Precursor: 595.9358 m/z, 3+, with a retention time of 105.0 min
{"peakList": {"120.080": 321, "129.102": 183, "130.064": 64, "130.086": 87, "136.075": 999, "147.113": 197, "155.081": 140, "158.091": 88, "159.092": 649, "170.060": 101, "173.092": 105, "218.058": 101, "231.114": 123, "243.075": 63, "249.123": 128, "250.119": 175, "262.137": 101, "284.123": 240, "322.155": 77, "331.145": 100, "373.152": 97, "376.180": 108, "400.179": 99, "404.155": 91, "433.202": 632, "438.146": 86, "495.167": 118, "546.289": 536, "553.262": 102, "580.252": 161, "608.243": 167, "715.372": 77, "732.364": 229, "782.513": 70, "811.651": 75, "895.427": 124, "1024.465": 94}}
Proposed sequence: NYC[Carbamidomethyl]GLPGEYWLGNDK (99%)
Molecular formula: C80H112N20O25S
Precursor mass error: +1.5 ppm
Source protein: Fibrinogen beta chain (FGB, P02675)
Residues: 314-328
Order not shown by the fragments: N1-C3, P6-G7
Annotated peaks:
  129.10 y1-H2O
  130.09 y1-NH3
  136.08 imm. Y
  147.11 y1
  155.08 internal PG
  159.09 imm. W
  218.06 internal C[Carbamidomethyl]G
  250.12 a2
  262.14 y2
  284.12 internal PGE
  376.18 y3
  400.18 internal LGND
  433.20 y4
  438.15 b3
  495.17 b4
  546.29 y5
  580.25 a5
  608.24 b5
  732.36 y6
  895.43 y7
  1024.47 y8

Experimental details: Material from Homo sapiens was analysed. Conditions of this sample: material: L-PRF conditioned medium; extract: conditioned medium, 3 kDa ultrafiltration. Enzymatic digestion was performed using trypsin. Tandem mass spectra were obtained on LTQ Orbitrap Elite by means of HCD fragmentation.